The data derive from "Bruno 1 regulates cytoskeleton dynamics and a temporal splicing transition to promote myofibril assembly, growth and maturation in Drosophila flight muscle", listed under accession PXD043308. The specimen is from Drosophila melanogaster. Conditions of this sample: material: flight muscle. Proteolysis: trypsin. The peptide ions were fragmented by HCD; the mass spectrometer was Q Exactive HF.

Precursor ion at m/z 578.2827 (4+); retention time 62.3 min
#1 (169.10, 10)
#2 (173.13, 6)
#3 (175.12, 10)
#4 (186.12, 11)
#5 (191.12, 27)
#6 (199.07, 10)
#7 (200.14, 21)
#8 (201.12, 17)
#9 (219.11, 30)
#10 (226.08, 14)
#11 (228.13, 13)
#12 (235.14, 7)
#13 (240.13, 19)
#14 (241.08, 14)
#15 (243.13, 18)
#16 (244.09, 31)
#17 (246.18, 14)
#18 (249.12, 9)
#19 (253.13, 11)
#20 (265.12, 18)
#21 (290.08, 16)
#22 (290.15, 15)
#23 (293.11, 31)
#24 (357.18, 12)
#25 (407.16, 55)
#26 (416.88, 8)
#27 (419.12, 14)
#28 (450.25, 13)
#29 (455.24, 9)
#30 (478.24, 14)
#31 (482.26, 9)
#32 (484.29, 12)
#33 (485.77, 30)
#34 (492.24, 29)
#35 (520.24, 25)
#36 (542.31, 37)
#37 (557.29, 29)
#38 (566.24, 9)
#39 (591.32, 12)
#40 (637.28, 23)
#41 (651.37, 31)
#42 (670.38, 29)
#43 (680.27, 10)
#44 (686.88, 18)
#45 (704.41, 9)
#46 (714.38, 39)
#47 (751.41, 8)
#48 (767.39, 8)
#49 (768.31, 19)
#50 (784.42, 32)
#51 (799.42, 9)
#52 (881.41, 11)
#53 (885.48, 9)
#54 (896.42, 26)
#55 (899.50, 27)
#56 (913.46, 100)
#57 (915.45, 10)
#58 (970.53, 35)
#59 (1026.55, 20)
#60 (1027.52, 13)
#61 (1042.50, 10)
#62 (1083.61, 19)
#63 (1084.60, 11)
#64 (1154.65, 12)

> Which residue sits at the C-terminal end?
Lysine, i.e. K.

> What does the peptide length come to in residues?
The peptide is 19 residues long.

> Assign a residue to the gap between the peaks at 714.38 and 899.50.
Spacing 185.12 -> lysine (K) with carbamidomethylation, residue mass 185.12.

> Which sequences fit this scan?
YENIC[Carbamidomethyl]EEAFALAK[Carbamidomethyl]TETHVK - fairly confident

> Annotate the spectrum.
y2	246.18
a2	265.12
internal AFA	290.15
b2	293.11
internal ENI	357.18
b3	407.16
internal C[Carbamidomethyl]EE	419.12
y7++	450.25
y4	484.29
y8++	485.77
a4	492.24
b4	520.24
y9++	542.31
y11++	651.37
b5	680.27
y12++	686.88
y6	714.38
y13++	751.41
y7	899.50
y8	970.53
y9	1083.61
y10	1154.65

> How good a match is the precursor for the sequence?
The deviation from the calculated m/z of 578.2822 is +0.8 ppm.